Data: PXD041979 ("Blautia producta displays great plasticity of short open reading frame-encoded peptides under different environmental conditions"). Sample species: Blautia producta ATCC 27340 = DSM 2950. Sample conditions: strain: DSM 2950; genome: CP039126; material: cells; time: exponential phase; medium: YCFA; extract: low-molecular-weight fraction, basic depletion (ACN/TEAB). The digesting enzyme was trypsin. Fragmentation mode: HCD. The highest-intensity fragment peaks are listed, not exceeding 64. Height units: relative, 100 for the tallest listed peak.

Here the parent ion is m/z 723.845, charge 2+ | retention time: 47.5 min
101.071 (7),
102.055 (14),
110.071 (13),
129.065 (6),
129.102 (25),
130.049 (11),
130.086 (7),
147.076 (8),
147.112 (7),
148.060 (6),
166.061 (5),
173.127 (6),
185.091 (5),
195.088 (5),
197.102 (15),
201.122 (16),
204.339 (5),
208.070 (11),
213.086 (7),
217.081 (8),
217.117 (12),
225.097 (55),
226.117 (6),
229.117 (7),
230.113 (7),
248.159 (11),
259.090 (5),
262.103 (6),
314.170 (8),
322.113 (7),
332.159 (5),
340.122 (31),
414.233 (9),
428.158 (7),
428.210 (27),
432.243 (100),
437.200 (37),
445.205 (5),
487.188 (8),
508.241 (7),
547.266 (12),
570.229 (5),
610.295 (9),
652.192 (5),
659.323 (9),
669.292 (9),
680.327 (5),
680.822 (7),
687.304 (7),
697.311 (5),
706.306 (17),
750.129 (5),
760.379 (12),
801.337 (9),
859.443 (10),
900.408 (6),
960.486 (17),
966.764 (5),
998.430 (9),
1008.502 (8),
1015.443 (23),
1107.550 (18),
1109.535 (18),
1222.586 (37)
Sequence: SHDFTVNVDPSTK
P(correct): 0.99
Close rivals: -
Theoretical neutral mass: 1445.6787 Da
Explained intensity: 65%
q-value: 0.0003
Peak labels: 432.243 (y4) | 225.097 (b2) | 1222.586 (y11) | 340.122 (b3) | 428.210 (internal VNVD) | 129.102 (y1-H2O) | 1015.443 (b9) | 1107.550 (y10) | 960.486 (y9) | 201.122 (internal TV) | 197.102 (a2) | 110.071 (immonium H) | 760.379 (y7) | 547.266 (y5) | 248.159 (y2) | 859.443 (y8) | 669.292 (b6-H2O) | 801.337 (b7) | 998.430 (b9-NH3) | 414.233 (y4-H2O) | 487.188 (b4) | 147.112 (y1) | 322.113 (b3-H2O) | 130.086 (y1-NH3) | 687.304 (b6) | 213.086 (internal DP) | 173.127 (internal TV-CO) | 900.408 (b8) | 570.229 (b5-H2O) | 680.327 (y12²⁺) | 185.091 (internal PS)